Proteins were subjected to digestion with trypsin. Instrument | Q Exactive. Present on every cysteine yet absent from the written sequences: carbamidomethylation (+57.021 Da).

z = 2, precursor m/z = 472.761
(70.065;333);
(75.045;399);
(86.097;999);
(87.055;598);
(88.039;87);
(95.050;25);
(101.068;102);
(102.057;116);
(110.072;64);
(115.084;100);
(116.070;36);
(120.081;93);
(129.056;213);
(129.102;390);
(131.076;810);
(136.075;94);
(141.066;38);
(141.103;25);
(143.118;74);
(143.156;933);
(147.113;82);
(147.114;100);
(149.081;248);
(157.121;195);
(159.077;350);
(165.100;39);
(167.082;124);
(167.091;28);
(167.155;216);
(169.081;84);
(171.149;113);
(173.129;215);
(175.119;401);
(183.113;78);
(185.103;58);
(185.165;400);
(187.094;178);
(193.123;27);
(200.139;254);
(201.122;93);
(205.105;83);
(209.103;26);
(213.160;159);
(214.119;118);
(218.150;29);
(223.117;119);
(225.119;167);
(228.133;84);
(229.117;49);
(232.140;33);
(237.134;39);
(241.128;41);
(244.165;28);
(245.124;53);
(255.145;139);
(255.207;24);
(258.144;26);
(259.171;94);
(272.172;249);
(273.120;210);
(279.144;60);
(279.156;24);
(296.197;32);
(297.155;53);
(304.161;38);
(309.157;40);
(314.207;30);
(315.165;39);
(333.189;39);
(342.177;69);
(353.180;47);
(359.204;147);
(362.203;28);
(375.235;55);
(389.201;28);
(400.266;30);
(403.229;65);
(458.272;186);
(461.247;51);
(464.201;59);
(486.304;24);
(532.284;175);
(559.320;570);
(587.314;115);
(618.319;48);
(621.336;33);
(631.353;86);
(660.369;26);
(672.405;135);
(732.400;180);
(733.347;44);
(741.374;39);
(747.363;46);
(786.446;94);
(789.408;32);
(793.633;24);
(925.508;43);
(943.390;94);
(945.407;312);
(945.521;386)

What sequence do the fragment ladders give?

Neutral precursor mass: 943.507 Da, from m/z 472.761 at charge 2+.

y ions read from the C-terminal end; the starting point is water plus a proton (19.018):
y1 175.119: +156.101 = R
y2 272.172: +97.053 = P
y3 359.204: +87.032 = S
y4 458.272: +99.068 = V
y5 559.320: +101.048 = T
y6 672.405: +113.085 = L/I
y7 786.446: +114.041 = N
How far from the last y ion to MH+? 158.07 = perhaps A + S, or G + T (order unknown)

With a proton (1.007) as the starting point, the b ladder from the N-terminus reads:
b2 159.077: +158.070 = perhaps A + S, or G + T (order unknown)
b3 273.120: +114.043 = N

From these steps alone: <158.070>NLTVSPR. Each L may be isoleucine.

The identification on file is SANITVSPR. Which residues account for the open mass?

- SA: calculated 158.069, observed 158.070
Total: 943.509 Da calculated, 943.507 Da from the precursor.

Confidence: very high, 99%
Fragment assignments: y1 (175.119) | y2 (272.172) | y3 (359.204) | y4 (458.272) | y5 (559.320) | y6 (672.405) | y7 (786.446) | b2 (159.077) | b3 (273.120) | y2-NH3 (255.145) | y3-NH3 (342.177) | b2-H2O (141.066) | a3 (245.124) | int ITV-H2O (296.197) | int ITV (314.207) | imm. P (70.065) | imm. L/I (86.097) | imm. N (87.055)